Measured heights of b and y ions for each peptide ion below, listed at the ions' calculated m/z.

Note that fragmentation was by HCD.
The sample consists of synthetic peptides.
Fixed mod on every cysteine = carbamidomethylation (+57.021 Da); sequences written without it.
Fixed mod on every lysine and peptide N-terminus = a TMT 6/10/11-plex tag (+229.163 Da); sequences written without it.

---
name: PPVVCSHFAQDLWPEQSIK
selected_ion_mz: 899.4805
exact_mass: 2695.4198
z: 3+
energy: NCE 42
productMz: [1116.625, 1006.534, 930.546, 869.475, 833.493, 782.443, 734.366, 704.450, 676.853, 622.413, 612.823, 577.305, 576.392, 523.344, 503.771, 489.360, 376.276]
h: [5, 15, 42, 57, 8, 39, 26, 18, 8, 44, 12, 25, 33, 34, 58, 24, 100]
ann: ["y7", "b7", "y6", "b6", "y5", "b5", "b11^2", "y4", "b10^2", "b4", "b9^2", "b8^2", "y3", "b3", "b7^2", "y2", "y1"]

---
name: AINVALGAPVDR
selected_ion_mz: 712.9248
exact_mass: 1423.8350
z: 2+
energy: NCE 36
productMz: [1250.731, 1124.642, 1011.558, 939.582, 897.515, 868.545, 811.524, 798.447, 727.410, 698.440, 627.403, 614.326, 557.304, 528.334, 486.267, 414.291, 301.207, 175.119]
h: [18, 34, 44, 46, 18, 32, 26, 38, 18, 54, 40, 22, 4, 50, 20, 34, 64, 100]
ann: ["b11", "y11", "y10", "b8", "y9", "b7", "b6", "y8", "y7", "b5", "b4", "y6", "y5", "b3", "y4", "b2", "b1", "y1"]

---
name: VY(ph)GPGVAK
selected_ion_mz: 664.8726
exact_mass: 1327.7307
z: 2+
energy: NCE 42
productMz: [1000.507, 953.469, 882.432, 783.364, 757.477, 700.456, 629.290, 603.403, 572.268, 546.381, 447.313, 376.276, 329.239]
h: [12, 12, 15, 13, 28, 29, 26, 12, 32, 10, 58, 100, 66]
ann: ["y7", "b7", "b6", "b5", "y6", "y5", "b3", "y4", "b2", "y3", "y2", "y1", "b1"]

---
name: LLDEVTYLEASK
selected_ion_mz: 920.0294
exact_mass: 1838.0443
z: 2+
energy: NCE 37
productMz: [1496.805, 1463.783, 1383.720, 1376.751, 1305.714, 1268.694, 1176.671, 1139.651, 1063.587, 1040.583, 939.535, 900.524, 799.476, 776.472, 700.408, 663.387, 571.365, 534.345, 463.308, 456.338, 376.276, 343.254]
h: [11, 2, 11, 6, 15, 17, 15, 11, 19, 30, 21, 30, 37, 29, 68, 35, 100, 55, 42, 31, 36, 69]
ann: ["y11", "b11", "y10", "b10", "b9", "y9", "b8", "y8", "b7", "y7", "y6", "b6", "b5", "y5", "b4", "y4", "b3", "y3", "y2", "b2", "y1", "b1"]

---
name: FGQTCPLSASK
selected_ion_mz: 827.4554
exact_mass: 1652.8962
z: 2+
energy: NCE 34
productMz: [1278.635, 1277.672, 1220.651, 1191.603, 1120.566, 1092.592, 1033.534, 991.544, 920.450, 831.514, 823.397, 734.461, 663.366, 621.377, 562.319, 463.308, 434.260, 416.260, 377.239, 376.276]
h: [15, 15, 3, 11, 21, 25, 20, 25, 7, 100, 64, 11, 46, 69, 78, 63, 46, 1, 56, 57]
ann: ["b10", "y10", "y9", "b9", "b8", "y8", "b7", "y7", "b6", "y6", "b5", "y5", "b4", "y4", "b3", "y2", "b2", "y6^2", "b1", "y1"]

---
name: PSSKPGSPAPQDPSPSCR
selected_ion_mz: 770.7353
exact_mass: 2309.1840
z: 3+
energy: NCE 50
productMz: [1211.547, 1099.651, 1043.458, 858.545, 703.319, 634.374, 606.266, 598.856, 550.329, 519.234, 506.813, 501.287, 429.776, 422.182, 414.255, 335.150, 175.119]
h: [2, 2, 2, 5, 100, 3, 7, 2, 6, 16, 3, 10, 11, 3, 12, 5, 34]
ann: ["y11", "b7", "y9", "b4", "y6", "b9^2", "y5", "b8^2", "b7^2", "y4", "b6^2", "b3", "b4^2", "y3", "b2", "y2", "y1"]

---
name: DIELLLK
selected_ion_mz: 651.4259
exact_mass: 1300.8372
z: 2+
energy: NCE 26
productMz: [957.655, 926.576, 844.570, 813.492, 715.528, 700.408, 602.444, 587.324, 489.360, 458.281, 376.276, 345.197]
h: [53, 81, 84, 93, 98, 89, 81, 100, 86, 55, 88, 68]
ann: ["y6", "b6", "y5", "b5", "y4", "b4", "y3", "b3", "y2", "b2", "y1", "b1"]

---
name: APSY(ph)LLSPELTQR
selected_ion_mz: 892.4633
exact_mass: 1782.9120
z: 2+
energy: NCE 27
productMz: [1609.808, 1483.719, 1380.701, 1267.617, 1056.605, 1041.522, 954.490, 943.521, 841.406, 830.437, 743.405, 742.363, 728.322, 517.309, 485.292, 404.225, 303.178, 301.207, 175.119]
h: [6, 56, 5, 8, 3, 12, 16, 6, 8, 15, 25, 25, 3, 14, 3, 5, 4, 100, 13]
ann: ["b12", "y12", "b10", "b9", "y9", "b7", "b6", "y8", "b5", "y7", "y6", "y12^2", "b4", "y4", "b3", "y3", "y2", "b1", "y1"]

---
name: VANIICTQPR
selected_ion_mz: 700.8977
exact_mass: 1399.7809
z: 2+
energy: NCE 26
productMz: [1129.624, 1072.557, 1001.520, 900.517, 887.477, 774.393, 740.487, 661.309, 627.403, 514.319, 501.278, 400.276, 400.230, 329.239, 272.172]
h: [37, 100, 45, 18, 13, 37, 44, 16, 40, 25, 9, 18, 7, 70, 26]
ann: ["b8", "y9", "y8", "b6", "y7", "y6", "b5", "y5", "b4", "b3", "y4", "b2", "y3", "b1", "y2"]

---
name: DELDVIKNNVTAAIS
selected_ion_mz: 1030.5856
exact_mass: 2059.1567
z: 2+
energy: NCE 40
productMz: [1499.847, 1271.761, 1146.668, 921.522, 914.503, 886.004, 850.485, 801.419, 799.961, 750.427, 702.351, 693.406, 679.914, 636.384, 630.380, 587.324, 474.240, 345.197, 219.134]
h: [1, 2, 2, 9, 21, 23, 35, 39, 35, 91, 100, 23, 3, 20, 3, 12, 36, 35, 2]
ann: ["b9", "b7", "y9", "b13^2", "b6", "b12^2", "b11^2", "b5", "b10^2", "b9^2", "b4", "b8^2", "y11^2", "b7^2", "y10^2", "b3", "b2", "b1", "y2"]

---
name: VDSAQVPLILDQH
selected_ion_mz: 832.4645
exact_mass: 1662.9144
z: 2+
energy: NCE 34
productMz: [1508.852, 1380.794, 1265.767, 1220.663, 1152.683, 1039.599, 926.514, 835.467, 829.462, 738.414, 730.393, 625.330, 602.335, 531.298, 512.246, 444.266, 399.162, 329.239, 284.135, 156.077]
h: [3, 8, 4, 1, 11, 20, 4, 14, 100, 1, 76, 7, 15, 8, 23, 35, 27, 12, 17, 95]
ann: ["b12", "b11", "b10", "y11", "b9", "b8", "b7", "y7", "b6", "y6", "b5", "y5", "b4", "b3", "y4", "b2", "y3", "b1", "y2", "y1"]